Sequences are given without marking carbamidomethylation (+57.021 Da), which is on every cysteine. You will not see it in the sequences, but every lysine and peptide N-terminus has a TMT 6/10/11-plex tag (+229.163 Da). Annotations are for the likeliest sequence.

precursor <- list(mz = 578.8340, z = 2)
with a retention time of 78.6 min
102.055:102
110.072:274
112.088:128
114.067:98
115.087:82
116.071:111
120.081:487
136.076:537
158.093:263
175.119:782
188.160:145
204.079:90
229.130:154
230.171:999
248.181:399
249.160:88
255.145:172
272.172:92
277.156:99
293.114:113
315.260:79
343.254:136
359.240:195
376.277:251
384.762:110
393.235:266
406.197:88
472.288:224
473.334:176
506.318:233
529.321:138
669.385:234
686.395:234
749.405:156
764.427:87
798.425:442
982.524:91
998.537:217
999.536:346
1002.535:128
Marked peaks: whole tag (230.171), y1 (175.119), immonium Y (136.076), b4 (798.425), b1 (393.235), y1-NH3 (158.093), b3 (669.385), b2 (506.318), y3 (359.240), y2-NH3 (229.130), immonium R-NH3 (112.088), immonium E (102.055), internal-LYE (406.197), y6 (764.427)
Peptide call: YLYEIAR
Confidence: 95%
Mods: only the fixed ones
Molecular formula: C52[13C]4H86N11[15N]O14
Calculated monoisotopic mass: 1155.6491 Da
Error: +3.8 ppm
Backbone bonds with an ion: 5 of 6
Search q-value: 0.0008
Order taken from the database: I5-A6

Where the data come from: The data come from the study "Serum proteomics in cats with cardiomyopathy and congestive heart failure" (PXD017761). The sample comes from Felis catus. Sample details: material: serum. The peptides come from proteins digested with trypsin. Measurements were performed with Q Exactive as the instrument.